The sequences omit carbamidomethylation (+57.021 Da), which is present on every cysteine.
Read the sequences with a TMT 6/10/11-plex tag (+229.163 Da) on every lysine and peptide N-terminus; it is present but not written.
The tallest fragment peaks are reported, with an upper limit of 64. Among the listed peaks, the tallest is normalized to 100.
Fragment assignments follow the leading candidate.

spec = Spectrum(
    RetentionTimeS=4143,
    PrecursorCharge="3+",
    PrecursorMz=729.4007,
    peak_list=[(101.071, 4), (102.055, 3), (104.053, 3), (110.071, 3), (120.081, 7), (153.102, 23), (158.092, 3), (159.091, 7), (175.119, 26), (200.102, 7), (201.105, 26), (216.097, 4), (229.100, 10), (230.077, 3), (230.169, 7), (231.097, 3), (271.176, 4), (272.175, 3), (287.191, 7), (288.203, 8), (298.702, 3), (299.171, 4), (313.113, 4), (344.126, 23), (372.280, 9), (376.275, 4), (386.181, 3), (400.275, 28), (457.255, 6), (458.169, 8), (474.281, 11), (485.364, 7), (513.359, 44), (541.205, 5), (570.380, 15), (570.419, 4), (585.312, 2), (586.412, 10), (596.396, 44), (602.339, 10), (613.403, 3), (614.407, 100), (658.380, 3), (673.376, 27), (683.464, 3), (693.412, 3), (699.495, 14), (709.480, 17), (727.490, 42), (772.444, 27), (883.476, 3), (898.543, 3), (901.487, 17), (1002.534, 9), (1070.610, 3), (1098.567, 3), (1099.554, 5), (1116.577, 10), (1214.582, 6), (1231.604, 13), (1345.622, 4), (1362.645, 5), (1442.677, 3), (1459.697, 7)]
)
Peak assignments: 175.119 y1, 288.203 y2, 474.281 y3, 602.339 y4, 673.376 y5, 772.444 y6, 901.487 y7, 1002.534 y8, 1116.577 y9, 1231.604 y10, 1362.645 y11, 1459.697 y12, 287.191 b1, 400.275 b2, 513.359 b3, 614.407 b4, 727.490 b5, 1070.610 b8, 158.092 y1-NH3, 271.176 y2-NH3, 457.255 y3-NH3, 585.312 y4-NH3, 883.476 y7-H2O, 1098.567 y9-H2O, 1099.554 y9-NH3, 1214.582 y10-NH3, 1345.622 y11-NH3, 1442.677 y12-NH3, 596.396 b4-H2O, 709.480 b5-H2O, 372.280 a2, 485.364 a3, 586.412 a4, 699.495 a5, 200.102 internal AQ, 201.105 internal PM-CO, 216.097 internal NT, 229.100 internal PM, 230.077 internal DN, 231.097 internal TE, 299.171 internal VAQ, 344.126 internal PMD, 386.181 internal AQW, 458.169 internal PMDN, 101.071 imm. Q, 102.055 imm. E, 104.053 imm. M, 159.091 imm. W, 230.169 cleaved tag
Rank 1: GLLTIPMDNTEVAQWLR
How sure: 0.99
PTMs: only the fixed ones
Error: +1.6 ppm
Explained intensity: 88%
Taxon: Homo sapiens
Order not shown by the fragments: none

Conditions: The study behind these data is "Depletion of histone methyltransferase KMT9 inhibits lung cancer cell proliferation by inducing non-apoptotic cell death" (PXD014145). The sample was sourced from Homo sapiens. Sample conditions: strain: A549; material: cells; time: 3 days after transfection; medium: DMEM with 10% fetal calf serum; mixed conditions: siControl and siKMT9alpha knock-down, 4 replicates each. Protease: trypsin. Which instrument and fragmentation? Q Exactive and HCD.